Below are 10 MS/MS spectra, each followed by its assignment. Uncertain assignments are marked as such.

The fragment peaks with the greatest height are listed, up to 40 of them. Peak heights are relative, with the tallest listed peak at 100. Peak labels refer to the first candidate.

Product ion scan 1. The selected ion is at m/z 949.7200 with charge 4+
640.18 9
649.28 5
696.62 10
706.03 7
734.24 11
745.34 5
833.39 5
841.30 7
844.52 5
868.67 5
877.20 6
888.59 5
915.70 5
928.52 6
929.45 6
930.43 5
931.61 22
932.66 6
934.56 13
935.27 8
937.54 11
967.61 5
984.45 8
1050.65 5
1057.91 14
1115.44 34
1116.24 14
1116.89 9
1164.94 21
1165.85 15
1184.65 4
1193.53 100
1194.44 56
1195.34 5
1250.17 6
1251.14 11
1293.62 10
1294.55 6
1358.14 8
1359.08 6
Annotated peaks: {"y(17) 2+": 935.27, "y(18) 2+": 984.45, "y(19) 2+": 1057.91, "y(20) 2+": 1115.44, "y(21) 2+": 1164.94, "y(22) 2+": 1193.53, "y(23) 2+": 1250.17, "y(24) 2+": 1293.62, "y(25) 2+": 1358.14, "b(9)": 967.61, "b(14) 2+": 734.24}
Top candidate: IGHFVEGQVLESIGVDFVDESEVLTPADDANHIN[+0.9840]K at M+1, 0.45 or IGHFVEGQVLESIGVDFVDESEVLTPADDAN[+0.9840]HINK at M+1, 0.40 or something unlisted, 0.15

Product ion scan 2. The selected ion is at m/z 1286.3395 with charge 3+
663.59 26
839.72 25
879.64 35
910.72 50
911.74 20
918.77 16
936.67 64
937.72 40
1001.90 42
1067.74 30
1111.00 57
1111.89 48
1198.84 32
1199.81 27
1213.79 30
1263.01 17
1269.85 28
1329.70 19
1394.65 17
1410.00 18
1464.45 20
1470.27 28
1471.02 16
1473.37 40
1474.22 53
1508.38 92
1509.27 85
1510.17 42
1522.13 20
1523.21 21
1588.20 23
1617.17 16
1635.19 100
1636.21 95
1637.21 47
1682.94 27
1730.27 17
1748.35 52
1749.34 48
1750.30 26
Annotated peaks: {"y(7)": 663.59, "y(9)": 879.64, "y(10)": 936.67, "y(11)": 1067.74, "y(12)": 1198.84, "y(13)": 1269.85, "y(21) 2+": 1111.00, "y(29) 2+": 1508.38, "b(9)": 839.72, "b(10)": 910.72, "b(16)": 1522.13, "b(17)": 1635.19, "b(27) 2+": 1394.65, "y(10)-H2O": 918.77, "b(17)-H2O": 1617.17, "b(18)-H2O": 1730.27, "b(30)-H2O 2+": 1523.21, "b(10) M+1": 911.74, "y(10) M+1": 937.72, "y(12) M+1": 1199.81, "b(17) M+1": 1636.21}
Top candidate: AQPLGTISAAPWGSALILPISYTYIAMMGSEGLTSASK at M+3, 0.90
Stretches of unproven order: A1-A9, P11-L16, L18-I25, S30-E31, G32-K38

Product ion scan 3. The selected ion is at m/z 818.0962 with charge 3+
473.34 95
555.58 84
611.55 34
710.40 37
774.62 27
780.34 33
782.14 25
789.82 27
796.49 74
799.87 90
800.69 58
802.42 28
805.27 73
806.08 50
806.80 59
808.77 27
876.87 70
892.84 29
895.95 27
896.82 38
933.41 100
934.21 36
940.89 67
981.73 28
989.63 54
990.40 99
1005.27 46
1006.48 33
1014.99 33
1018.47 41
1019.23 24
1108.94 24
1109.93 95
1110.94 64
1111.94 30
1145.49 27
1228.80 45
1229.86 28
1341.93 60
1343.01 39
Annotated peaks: {"y(5)": 473.34, "y(11)": 1109.93, "y(11) 2+": 555.58, "y(17) 2+": 892.84, "b(11)": 1228.80, "b(12)": 1341.93, "b(16) 2+": 876.87, "b(17) 2+": 933.41, "b(18) 2+": 989.63, "b(19) 2+": 1018.47, "y(21)-H2O 2+": 1108.94, "y(11) M+1": 1110.94, "b(11) M+1": 1229.86, "b(12) M+1": 1343.01}
Top candidate: SELSSYFEVEGIPTLVILGPDGK at M+2, 0.60 or something unlisted, 0.40

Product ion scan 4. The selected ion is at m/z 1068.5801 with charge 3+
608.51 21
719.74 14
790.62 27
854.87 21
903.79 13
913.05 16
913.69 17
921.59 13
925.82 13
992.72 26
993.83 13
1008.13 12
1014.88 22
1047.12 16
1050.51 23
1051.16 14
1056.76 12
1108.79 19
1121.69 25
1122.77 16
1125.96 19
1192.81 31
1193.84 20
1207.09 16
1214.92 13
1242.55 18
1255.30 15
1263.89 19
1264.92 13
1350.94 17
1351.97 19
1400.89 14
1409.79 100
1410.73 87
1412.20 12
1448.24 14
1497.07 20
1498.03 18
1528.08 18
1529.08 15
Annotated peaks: {"y(7)": 719.74, "y(8)": 790.62, "y(9)": 903.79, "y(13)": 1409.79, "y(14)": 1497.07, "b(13)": 1351.97, "b(23) 2+": 1207.09, "b(24) 2+": 1242.55, "y(13) M+1": 1410.73, "y(14) M+1": 1498.03}
Top candidate: ITGLPVIDEDGKLVGVVSDYDLLALDSISGK at M+2, 0.40 or something unlisted, 0.60

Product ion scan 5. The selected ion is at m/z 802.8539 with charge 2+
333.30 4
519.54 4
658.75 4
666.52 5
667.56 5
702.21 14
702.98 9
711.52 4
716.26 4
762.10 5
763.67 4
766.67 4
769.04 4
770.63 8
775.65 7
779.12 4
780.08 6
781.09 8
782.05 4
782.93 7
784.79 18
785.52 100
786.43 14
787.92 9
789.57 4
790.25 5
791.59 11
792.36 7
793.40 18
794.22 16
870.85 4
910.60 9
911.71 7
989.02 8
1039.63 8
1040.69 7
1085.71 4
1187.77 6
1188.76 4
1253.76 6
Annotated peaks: {"y(3)": 333.30, "y(5)": 519.54, "y(6)": 666.52, "y(8)": 910.60, "y(9)": 1039.63, "y(12) 2+": 702.21, "y(8) M+1": 911.71}
Top candidate: SISEFEDEM[+15.9949]SVTGR at M+2, 0.99
Stretches of unproven order: S1-I2, S3-F5, D7-E8, S10-V11, T12-R14

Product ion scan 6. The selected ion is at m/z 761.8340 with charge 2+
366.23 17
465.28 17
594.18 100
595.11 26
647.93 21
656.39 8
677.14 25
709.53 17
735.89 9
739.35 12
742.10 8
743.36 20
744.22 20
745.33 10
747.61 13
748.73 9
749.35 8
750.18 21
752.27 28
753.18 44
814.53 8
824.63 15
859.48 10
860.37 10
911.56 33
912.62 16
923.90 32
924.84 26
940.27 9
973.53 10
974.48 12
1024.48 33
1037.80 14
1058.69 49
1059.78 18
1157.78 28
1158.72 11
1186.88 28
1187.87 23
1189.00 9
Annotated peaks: {"y(6)": 709.53, "y(7)": 824.63, "y(8)": 911.56, "y(9)": 1058.69, "y(10)": 1157.78, "b(2)": 366.23, "b(3)": 465.28, "b(6)": 814.53, "p-H2O 2+": 753.18, "y(8) M+1": 912.62, "y(9) M+1": 1059.78, "y(10) M+1": 1158.72}
Top candidate: FW[+31.9898]VFSDSGDQFR, 0.40 or something unlisted, 0.60

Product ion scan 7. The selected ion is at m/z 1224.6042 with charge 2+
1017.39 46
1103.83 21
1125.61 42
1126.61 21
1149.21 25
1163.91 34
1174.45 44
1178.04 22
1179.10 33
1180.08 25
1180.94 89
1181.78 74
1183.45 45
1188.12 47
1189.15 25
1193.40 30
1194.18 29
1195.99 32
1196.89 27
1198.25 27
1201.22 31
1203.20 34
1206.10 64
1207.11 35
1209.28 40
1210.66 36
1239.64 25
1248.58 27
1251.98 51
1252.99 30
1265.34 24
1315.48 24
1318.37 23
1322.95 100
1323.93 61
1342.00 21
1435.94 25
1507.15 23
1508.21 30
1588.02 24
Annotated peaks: {"y(11)": 1180.94, "y(12)": 1251.98, "y(13)": 1322.95, "y(14)": 1435.94, "y(15)": 1507.15, "y(20) 2+": 1017.39, "y(23) 2+": 1195.99, "b(11)": 1125.61, "b(11) M+1": 1126.61, "y(11) M+1": 1181.78, "y(12) M+1": 1252.99, "y(13) M+1": 1323.93}
Top candidate: GDEIPTQAEAIAAGTTVAEQPSYK at M+1, 0.25 or something unlisted, 0.75

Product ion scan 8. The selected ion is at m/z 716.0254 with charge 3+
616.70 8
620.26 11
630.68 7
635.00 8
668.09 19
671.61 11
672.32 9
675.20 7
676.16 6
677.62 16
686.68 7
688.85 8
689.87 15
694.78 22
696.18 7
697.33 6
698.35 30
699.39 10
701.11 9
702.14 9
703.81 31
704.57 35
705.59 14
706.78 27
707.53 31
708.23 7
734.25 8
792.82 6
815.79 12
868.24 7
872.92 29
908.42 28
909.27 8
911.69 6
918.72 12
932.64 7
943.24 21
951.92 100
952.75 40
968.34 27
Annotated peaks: {"y(9)": 911.69, "y(14) 2+": 734.25, "y(15) 2+": 815.79, "y(16) 2+": 872.92, "y(18) 2+": 951.92, "y(13) 2+ or y(19) 3+": 677.62}
Top candidate: DQSANYLDVIDKHTGQAAAK at M+1, 0.65 or DQSANYLDVIDKHTGQ[+0.9840]AAAK, 0.10 or something unlisted, 0.25

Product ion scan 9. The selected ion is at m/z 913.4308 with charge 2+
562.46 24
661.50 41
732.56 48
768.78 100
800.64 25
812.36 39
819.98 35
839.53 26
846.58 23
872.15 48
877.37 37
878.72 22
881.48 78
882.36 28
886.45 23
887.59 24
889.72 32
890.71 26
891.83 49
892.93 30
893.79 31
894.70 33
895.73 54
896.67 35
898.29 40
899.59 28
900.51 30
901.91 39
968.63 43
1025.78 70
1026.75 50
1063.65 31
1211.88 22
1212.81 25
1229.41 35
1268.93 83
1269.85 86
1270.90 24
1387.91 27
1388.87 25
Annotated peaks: {"y(9)": 968.63, "y(10)": 1025.78, "y(11)": 1211.88, "y(12)": 1268.93, "y(15) 2+": 768.78, "y(16) 2+": 812.36, "b(8)": 800.64, "b(15)": 1387.91, "b(9)-H2O": 839.53, "y(10) M+1": 1026.75, "b(15) M+1": 1388.87}
Top candidate: SDSPAVGWGGPGGYVYQK at M+1, 0.70 or something unlisted, 0.30

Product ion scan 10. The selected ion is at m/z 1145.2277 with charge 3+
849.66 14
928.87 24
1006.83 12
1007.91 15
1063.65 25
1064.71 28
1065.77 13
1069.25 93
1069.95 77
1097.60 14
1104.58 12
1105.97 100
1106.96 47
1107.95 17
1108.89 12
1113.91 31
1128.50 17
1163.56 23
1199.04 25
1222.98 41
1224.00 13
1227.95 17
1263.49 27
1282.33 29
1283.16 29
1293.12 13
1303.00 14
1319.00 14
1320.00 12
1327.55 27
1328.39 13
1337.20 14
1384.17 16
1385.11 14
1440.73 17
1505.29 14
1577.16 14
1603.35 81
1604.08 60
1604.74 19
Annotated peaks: {"y(16) 2+": 928.87, "y(19) 2+": 1105.97, "y(20) 2+": 1163.56, "y(21) 2+": 1199.04, "y(22) 2+": 1263.49, "y(24) 2+": 1384.17, "y(25) 2+": 1440.73, "y(26) 2+": 1505.29, "y(28) 2+": 1603.35, "y(28) 3+": 1069.25, "b(23) 2+": 1293.12, "y(17) 2+ or b(18)-H2O 2+": 1006.83}
Top candidate: NLPVELLQEADPTRPIDESSYSQ[+0.9840]SVEDIMR at M+1, 0.75 or something unlisted, 0.25

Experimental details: Sample origin: Selaginella moellendorffii. Protease used: trypsin. MS/MS acquired on Orbitrap Fusion Lumos. Expect fragment mass errors of up to 0.5 m/z.